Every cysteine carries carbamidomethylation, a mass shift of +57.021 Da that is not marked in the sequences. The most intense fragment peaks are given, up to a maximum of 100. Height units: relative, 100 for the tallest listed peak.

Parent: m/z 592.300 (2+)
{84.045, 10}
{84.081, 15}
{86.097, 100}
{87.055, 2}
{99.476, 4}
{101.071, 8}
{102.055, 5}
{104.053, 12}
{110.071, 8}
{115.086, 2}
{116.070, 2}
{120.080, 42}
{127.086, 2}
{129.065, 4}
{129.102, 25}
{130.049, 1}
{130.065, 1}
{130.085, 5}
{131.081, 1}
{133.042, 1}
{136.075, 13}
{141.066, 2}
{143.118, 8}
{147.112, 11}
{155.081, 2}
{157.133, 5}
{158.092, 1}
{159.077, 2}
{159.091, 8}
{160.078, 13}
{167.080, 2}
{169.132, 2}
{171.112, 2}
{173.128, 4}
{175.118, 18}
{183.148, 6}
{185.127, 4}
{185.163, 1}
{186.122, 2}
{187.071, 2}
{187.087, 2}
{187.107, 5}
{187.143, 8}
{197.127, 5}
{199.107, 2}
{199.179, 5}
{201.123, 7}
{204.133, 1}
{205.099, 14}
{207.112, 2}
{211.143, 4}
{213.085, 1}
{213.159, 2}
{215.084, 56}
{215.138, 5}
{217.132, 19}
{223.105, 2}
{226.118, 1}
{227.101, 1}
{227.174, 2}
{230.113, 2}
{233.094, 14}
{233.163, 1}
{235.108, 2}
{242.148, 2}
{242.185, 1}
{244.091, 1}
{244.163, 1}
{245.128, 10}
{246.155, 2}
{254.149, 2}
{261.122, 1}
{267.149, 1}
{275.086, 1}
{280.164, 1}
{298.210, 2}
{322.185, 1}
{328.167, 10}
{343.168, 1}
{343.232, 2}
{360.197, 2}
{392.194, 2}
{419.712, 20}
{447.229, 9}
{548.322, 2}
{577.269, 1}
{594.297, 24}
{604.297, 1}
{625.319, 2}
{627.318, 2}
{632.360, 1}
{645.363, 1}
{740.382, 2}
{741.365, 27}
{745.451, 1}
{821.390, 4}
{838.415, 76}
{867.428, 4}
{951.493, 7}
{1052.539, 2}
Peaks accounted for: y1 = 175.118, y2 = 246.155, y3 = 360.197, y4 = 447.229, y5 = 594.297, y6 = 741.365, y7 = 838.415, y7++ = 419.712, y8 = 951.493, y9 = 1052.539, b2 = 233.094, y1-NH3 = 158.092, y3-NH3 = 343.168, y5-NH3 = 577.269, y7-NH3 = 821.390, b2-H2O = 215.084, b3-H2O = 328.167, a2 = 205.099, internal LP-CO = 183.148, internal TL-CO = 187.143, internal TL-H2O = 197.127, internal FS-CO = 207.112, internal LP = 211.143, internal TL = 215.138, internal PF-CO = 217.132, internal FS = 235.108, internal PF = 245.128, internal PFF = 392.194, L/I immonium = 86.097, N immonium = 87.055, M immonium = 104.053, F immonium = 120.080
Rank 1: MTLPFFSNAR
Certainty: confident, 99%
Also possible: none
PTMs: none
Calculated mass: 1182.5856 Da
Share of listed intensity explained: 68%
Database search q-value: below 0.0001
From protein: AAA+ ATPase domain-containing protein (PHATRDRAFT_42728, B7FPB9)
Taxon: Phaeodactylum tricornutum
Neutral mass: 1182.585 Da
Order not fixed by the main ion series: none

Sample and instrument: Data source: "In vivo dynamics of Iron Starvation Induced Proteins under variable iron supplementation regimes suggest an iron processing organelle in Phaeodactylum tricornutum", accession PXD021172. The biological material was derived from Phaeodactylum tricornutum. Recorded for this sample: material: cells. Protein cleavage by trypsin. Spectrometer: Q Exactive Plus.